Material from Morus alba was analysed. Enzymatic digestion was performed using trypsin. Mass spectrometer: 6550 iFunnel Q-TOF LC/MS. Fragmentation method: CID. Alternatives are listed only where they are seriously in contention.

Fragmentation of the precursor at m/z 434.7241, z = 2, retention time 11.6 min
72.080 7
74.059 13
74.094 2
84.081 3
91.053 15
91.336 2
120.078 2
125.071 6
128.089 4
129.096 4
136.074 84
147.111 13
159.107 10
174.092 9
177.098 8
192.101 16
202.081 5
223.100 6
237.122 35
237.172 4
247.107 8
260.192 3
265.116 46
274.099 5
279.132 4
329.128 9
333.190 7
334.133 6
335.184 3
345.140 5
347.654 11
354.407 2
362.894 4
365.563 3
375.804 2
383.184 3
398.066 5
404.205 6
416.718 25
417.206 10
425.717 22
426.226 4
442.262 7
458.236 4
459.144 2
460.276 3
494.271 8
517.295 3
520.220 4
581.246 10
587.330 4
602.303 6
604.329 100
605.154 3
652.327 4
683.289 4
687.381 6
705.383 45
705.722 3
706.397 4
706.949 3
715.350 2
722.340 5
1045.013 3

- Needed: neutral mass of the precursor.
  It is 867.434 Da, since (m/z − 1.00728) × 2 gives that value.

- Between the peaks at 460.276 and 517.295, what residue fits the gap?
  The two peaks differ by 57.019; this matches glycine (G), residue mass 57.021.

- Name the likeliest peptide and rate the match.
  * YTSGEAIK 99%

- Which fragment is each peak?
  {"74.059": "Imm-T", "84.081": "Imm-K-NH3", "136.074": "Imm-Y", "147.111": "y1", "237.122": "a2", "247.107": "b2-H2O", "260.192": "y2", "265.116": "b2", "345.140": "SGEA internal", "425.717": "precursor-H2O²⁺", "442.262": "y4-H2O", "460.276": "y4", "517.295": "y5", "604.329": "y6", "705.383": "y7", "722.340": "b7"}

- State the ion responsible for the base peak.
  mz=604.329; ion=y6; description=the last 6 residues (SGEAIK), charge 1+

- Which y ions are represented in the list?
  y1, y2, y4, y5, y6 and y7.

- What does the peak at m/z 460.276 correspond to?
  The peak at m/z 460.276 is y4: the last 4 residues (EAIK), charge 1+.